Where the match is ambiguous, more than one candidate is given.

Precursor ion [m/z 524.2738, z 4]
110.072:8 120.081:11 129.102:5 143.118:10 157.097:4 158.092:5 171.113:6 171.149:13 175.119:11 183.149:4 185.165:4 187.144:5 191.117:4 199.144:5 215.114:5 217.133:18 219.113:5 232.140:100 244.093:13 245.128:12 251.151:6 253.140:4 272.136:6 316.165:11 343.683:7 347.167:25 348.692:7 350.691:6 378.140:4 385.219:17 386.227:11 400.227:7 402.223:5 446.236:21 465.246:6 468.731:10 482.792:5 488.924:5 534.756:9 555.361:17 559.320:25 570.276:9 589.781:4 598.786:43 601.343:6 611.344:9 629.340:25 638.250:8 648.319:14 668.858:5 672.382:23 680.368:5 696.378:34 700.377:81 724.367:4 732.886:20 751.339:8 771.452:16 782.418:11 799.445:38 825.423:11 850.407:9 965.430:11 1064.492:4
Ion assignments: y_1 +R at 175.119, y_2 +G at 232.140, y_3 +N[Deamidated] at 347.167, y_4 +V at 446.236, y_5 +L at 559.320, y_6 +H at 696.378, y_6^2 at 348.692, y_7 +E at 825.423, y_9^2 +DQ at 534.756, y_10^2 +A at 570.276, y_11^2 +G at 598.786, y_12^2 +V at 648.319, b_2 +DR at 272.136, b_3 +I at 385.219, b_5 +PF at 629.340, b_6 +A at 700.377, b_6^2 at 350.691, b_7 +V at 799.445, b_7^2 at 400.227, y_1-NH3 at 158.092, y_2-NH3 at 215.114, y_8-NH3^2 at 468.731, y_11-H2O^2 at 589.781, y_14-H2O^2 at 724.367, b_4-NH3 at 465.246, b_7-NH3 at 782.418, a_5 at 601.343, a_6 at 672.382, a_7 at 771.452, VG-CO internal at 129.102, AV-CO internal at 143.118, VG internal at 157.097, AV internal at 171.113, VV-CO internal at 171.149, FA-CO internal at 191.117, VV internal at 199.144, PF-CO internal at 217.133, FA internal at 219.113, DQ internal at 244.093, PF internal at 245.128, HL internal at 251.151, PFA internal at 316.165, Imm-H at 110.072, Imm-F at 120.081
Candidate: DRIPFAVVGADQEHLVN[Deamidated]GR
ID confidence: secure
Other candidates: none found
Molecular formula: C91H144N28O29 | Monoisotopic mass: 2093.0654 Da | Precursor error: +0.3 ppm | Matched intensity: 83% | Cleavages seen: 15 of 18 | Protein match: Septin-12 (SEPTIN12, Q8IYM1) | Location: 243-261 | Species: Homo sapiens | Measured neutral mass: 2093.066 Da | Residues whose order the peaks leave open: D1-R2, P4-F5, D11-Q12

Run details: The sample is from Homo sapiens. The protein sample was treated with trypsin for digestion. Fragmentation used: HCD.